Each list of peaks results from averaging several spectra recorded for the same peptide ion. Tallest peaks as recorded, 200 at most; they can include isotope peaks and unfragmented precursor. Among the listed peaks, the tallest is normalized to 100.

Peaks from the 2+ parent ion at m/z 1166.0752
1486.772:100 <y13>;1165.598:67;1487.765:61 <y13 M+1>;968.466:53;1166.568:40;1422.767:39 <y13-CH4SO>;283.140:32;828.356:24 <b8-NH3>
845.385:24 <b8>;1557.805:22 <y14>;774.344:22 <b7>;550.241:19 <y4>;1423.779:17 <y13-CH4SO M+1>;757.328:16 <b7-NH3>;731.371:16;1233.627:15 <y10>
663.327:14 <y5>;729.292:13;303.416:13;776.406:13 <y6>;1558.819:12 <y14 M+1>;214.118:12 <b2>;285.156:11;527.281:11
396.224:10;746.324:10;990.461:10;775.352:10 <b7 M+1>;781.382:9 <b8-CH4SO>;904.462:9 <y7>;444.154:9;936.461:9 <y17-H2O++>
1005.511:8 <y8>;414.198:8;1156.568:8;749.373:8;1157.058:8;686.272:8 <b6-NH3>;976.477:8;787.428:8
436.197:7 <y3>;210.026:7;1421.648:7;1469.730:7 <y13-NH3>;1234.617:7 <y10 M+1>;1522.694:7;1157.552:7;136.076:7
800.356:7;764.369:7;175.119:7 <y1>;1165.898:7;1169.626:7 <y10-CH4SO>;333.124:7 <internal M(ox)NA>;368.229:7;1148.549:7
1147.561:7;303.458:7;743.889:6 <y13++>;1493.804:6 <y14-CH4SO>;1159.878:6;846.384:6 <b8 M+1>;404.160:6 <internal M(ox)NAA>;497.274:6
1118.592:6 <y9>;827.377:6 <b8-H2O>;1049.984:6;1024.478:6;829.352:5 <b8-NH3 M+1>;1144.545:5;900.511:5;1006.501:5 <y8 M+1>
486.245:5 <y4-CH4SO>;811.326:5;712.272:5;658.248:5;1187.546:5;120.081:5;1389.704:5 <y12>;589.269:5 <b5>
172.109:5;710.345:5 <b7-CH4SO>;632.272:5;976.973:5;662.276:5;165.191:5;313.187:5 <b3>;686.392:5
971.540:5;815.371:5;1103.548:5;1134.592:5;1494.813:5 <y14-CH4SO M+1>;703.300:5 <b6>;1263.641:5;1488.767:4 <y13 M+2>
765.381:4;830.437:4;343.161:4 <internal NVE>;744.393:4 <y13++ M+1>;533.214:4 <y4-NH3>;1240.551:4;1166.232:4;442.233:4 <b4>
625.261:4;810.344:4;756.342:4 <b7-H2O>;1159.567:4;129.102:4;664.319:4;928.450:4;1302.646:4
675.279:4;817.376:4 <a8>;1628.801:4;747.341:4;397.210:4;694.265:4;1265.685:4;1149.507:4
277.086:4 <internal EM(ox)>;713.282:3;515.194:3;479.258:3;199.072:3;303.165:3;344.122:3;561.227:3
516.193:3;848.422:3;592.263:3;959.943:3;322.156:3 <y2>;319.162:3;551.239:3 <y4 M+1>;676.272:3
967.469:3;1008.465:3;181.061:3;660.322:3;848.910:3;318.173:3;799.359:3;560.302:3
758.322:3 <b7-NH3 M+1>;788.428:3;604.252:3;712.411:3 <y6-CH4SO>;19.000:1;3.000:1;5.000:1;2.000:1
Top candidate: VNVEM(ox)NAAPGVDLTQLLNNM(ox)R
ID confidence: 99%
Modifications: oxidation on M5 and oxidation on M20
Formula: C96H163N29O34S2
Theoretical neutral mass: 2330.1359 Da
Explained intensity: 48%
Residues the ladder does not order: V1-N2, G10-V11

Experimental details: The biological material was derived from Escherichia coli. How were the ions fragmented? By HCD.